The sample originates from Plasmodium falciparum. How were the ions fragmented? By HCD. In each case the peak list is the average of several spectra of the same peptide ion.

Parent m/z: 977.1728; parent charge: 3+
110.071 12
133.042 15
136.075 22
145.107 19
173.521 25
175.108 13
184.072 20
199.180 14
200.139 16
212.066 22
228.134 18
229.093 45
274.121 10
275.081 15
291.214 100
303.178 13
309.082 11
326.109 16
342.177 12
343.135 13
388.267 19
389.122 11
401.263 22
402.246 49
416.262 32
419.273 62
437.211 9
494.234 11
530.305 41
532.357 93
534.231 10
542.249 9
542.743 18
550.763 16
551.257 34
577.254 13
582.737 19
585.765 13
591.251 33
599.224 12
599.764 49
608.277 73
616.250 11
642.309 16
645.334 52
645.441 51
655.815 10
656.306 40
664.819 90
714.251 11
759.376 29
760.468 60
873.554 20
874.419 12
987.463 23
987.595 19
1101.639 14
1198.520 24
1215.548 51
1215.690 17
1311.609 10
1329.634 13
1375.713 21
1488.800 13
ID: (itraq4)-ASLNDNNNNNIIIC(cam)NNNLDIIQK(itraq4)
Posterior probability: 99%
Other candidates: none in contention
Modifications: an iTRAQ 4-plex tag on the N-terminus, carbamidomethylation on C14 and an iTRAQ 4-plex tag on K23; Monoisotopic mass: 2928.4967 Da; Intensity explained: 60%
What each peak is: Imm-C(cam) = 133.042, intact tag = 145.107, int LN-CO = 200.139, int LN = 228.134, int NN = 229.093, int IC(cam) = 274.121, int C(cam)N = 275.081, y1 = 291.214, b2 = 303.178, int NNI = 342.177, int NNN = 343.135, a3 = 388.267, int C(cam)NN = 389.122, y2-H2O = 401.263, y2-NH3 = 402.246, b3 = 416.262, y2 = 419.273, b4 = 530.305, y3 = 532.357, b5 = 645.334, y4 = 645.441, b6 = 759.376, y5 = 760.468, y6 = 873.554, b8 = 987.463, y7 = 987.595, y8 = 1101.639, b10-NH3 = 1198.520, b10 = 1215.548, y9 = 1215.690, b11-NH3 = 1311.609, y10 = 1375.713, y11 = 1488.800